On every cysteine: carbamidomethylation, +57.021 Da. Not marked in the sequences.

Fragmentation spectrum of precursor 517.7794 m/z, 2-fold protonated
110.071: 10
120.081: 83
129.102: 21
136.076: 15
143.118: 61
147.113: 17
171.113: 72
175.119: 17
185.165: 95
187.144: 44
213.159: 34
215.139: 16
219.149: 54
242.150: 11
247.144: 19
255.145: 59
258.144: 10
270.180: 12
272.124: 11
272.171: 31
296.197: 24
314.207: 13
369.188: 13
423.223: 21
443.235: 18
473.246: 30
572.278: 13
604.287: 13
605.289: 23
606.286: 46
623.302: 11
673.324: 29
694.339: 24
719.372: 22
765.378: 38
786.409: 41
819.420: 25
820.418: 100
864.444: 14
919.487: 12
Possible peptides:
* VAVAAAEFEK 99%
Elemental formula: C47H75N11O15 | Mass error: -0.2 ppm | Share of listed intensity explained: 35% | Cleavages seen: 6 of 9 | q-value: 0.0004 | Measured neutral mass: 1033.544 Da | Residues whose order the peaks leave open: V1-A2, A6-E7, F8-E9
Peaks accounted for:
immonium F	120.081
y1-H2O	129.102
a2	143.118
y1	147.113
b2	171.113
int AVA	242.150
y2-H2O	258.144
b3	270.180
int AAE	272.124
y3	423.223
y5-H2O	605.289
y5	623.302
y6	694.339
y7	765.378
y8	864.444

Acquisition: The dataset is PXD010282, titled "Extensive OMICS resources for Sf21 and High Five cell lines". The study covers Spodoptera frugiperda and Trichoplusia ni. Experimental condition: strain: Sf21; material: cells; extract: tryptic peptides, high pH reversed-phase prefractionated; method: MaxQuant Andromeda peak list, HCD FTMS. Proteolytic enzyme: trypsin. Fragment peaks have been charge-reduced to 1+ wherever their charge could be determined.